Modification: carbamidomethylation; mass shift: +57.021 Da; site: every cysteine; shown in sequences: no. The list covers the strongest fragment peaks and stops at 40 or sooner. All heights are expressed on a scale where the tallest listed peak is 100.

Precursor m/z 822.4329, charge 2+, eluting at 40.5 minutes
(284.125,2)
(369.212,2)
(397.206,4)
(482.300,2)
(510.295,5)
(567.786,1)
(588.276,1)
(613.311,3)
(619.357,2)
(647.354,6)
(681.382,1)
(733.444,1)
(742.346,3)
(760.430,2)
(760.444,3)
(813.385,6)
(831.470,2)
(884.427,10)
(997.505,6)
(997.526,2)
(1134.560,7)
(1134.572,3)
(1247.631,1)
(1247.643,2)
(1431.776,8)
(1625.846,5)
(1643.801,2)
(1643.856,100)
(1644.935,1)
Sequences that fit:
1) PDAIIHLAAESHVDR	0.99
PTMs: none
Molecular formula: C71H114N22O23
Precursor mass error: +5.2 ppm
Share of listed intensity explained: 89%
Bond coverage: 9 of 14
Protein: dTDP-glucose 4,6-dehydratase (rfbB, A0A3M7LFV1)
Residues: 76-90
Precursor neutral mass: 1642.851 Da
Residues the ladder does not order: P1-D2, S11-R15
Annotated peaks:
mz,ion
613.31,y5
742.35,y6
813.39,y7
884.43,y8
997.51,y9
1134.56,y10
567.79,y10^2+
1247.64,y11
1431.78,y13
284.13,b3
397.21,b4
510.30,b5
647.35,b6
760.43,b7
831.47,b8
369.21,a4
482.30,a5
619.36,a6
1643.86,precursor

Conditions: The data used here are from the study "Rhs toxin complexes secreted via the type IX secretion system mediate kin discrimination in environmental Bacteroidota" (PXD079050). Source species: Chryseobacterium nematophagum. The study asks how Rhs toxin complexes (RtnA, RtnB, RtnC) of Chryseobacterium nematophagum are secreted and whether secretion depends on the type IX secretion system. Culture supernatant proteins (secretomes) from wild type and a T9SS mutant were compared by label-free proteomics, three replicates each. Conditions of this sample: material: culture supernatant (secreted proteins); time: overnight culture; extract: TCA precipitation. The protease used was trypsin. Note that the instrument was timsTOF HT.